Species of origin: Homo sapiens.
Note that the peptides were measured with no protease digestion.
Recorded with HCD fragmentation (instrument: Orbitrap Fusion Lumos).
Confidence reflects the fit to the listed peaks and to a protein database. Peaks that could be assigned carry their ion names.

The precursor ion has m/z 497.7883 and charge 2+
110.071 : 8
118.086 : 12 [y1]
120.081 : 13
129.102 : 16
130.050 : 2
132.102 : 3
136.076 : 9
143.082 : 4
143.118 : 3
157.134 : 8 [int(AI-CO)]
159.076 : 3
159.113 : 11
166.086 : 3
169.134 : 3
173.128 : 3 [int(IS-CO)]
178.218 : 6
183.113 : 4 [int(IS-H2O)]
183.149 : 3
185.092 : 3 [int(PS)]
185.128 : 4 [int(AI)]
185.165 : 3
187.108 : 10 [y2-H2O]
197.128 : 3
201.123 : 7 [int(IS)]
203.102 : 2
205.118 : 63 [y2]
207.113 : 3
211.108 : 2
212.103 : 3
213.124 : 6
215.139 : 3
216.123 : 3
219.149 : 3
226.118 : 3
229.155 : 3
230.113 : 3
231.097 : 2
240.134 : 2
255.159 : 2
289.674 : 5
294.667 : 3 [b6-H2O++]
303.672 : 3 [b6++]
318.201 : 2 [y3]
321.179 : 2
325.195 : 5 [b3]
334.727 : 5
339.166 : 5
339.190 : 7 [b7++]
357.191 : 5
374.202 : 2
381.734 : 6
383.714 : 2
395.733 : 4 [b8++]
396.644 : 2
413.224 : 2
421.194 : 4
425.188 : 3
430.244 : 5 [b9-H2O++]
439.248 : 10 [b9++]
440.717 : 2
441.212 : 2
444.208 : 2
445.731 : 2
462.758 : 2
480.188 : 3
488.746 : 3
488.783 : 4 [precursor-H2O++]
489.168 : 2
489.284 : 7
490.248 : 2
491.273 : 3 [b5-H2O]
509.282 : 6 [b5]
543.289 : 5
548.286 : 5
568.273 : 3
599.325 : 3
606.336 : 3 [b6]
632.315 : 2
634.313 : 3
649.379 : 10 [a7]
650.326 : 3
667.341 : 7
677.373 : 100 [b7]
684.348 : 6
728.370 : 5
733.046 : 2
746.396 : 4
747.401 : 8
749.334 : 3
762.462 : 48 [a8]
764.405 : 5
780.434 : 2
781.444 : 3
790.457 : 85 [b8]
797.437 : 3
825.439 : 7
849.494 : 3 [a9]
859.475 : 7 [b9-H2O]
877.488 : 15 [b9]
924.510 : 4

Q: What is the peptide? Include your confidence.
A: {"APRPSPAISV": "very high, 99%"}